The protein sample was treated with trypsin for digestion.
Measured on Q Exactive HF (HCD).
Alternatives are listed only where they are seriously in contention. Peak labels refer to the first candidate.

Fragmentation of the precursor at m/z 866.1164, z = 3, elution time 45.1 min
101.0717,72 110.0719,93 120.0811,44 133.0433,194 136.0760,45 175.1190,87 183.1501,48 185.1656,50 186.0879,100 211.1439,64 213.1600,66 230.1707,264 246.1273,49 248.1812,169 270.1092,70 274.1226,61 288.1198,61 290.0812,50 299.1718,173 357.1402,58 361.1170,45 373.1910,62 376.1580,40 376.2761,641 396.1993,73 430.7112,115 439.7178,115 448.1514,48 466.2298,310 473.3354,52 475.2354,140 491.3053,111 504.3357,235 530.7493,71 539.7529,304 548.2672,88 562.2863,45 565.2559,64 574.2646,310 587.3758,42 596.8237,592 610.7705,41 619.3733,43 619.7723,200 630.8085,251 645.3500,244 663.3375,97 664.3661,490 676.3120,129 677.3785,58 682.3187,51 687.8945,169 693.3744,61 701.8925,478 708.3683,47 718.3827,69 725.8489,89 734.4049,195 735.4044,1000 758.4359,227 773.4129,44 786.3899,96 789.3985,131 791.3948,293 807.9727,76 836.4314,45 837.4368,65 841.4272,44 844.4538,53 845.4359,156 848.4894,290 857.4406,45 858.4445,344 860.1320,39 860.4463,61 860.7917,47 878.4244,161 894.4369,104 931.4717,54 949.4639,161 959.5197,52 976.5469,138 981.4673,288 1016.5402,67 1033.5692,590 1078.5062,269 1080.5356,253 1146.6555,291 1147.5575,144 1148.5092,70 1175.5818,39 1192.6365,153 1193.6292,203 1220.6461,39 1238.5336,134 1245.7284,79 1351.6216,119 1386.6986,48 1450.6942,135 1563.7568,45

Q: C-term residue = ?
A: K, lysine.

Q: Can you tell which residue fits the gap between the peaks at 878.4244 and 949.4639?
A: Delta = 71.0395; match: alanine (A) (residue mass 71.0371).

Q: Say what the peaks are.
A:
imm Q: 101.0717
imm C(cam): 133.0433
whole tag: 230.1707
int. SAE-H2O: 270.1092
int. SAE: 288.1198
int. IGQ: 299.1718
int. AEC[Carbamidomethyl]: 361.1170
int. C[Carbamidomethyl]LV: 373.1910
y1: 376.2761
int. SAEC[Carbamidomethyl]: 448.1514
y2: 504.3357
b3: 562.2863
b4: 663.3375
y3: 664.3661
y4-NH3: 718.3827
y4: 735.4044
b5: 791.3948
y5: 848.4894
parent-NH3(3+): 860.4463
b6: 878.4244
b7: 949.4639
y6-NH3: 959.5197
y6: 976.5469
y7-NH3: 1016.5402
y7: 1033.5692
b8: 1078.5062
y8: 1146.6555
b9: 1238.5336
y9: 1245.7284
b10: 1351.6216
b11-CH4SO: 1386.6986
b11: 1450.6942

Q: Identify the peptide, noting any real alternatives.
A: [TMT6plex]-GM[Oxidation]QTQSAEC[Carbamidomethyl]LVIGQIAC[Carbamidomethyl]QK[TMT6plex]
P(correct): 99%

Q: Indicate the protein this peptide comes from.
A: Selenocysteine-specific elongation factor (Eefsec, A0A8I6AN39), residues 108 to 126.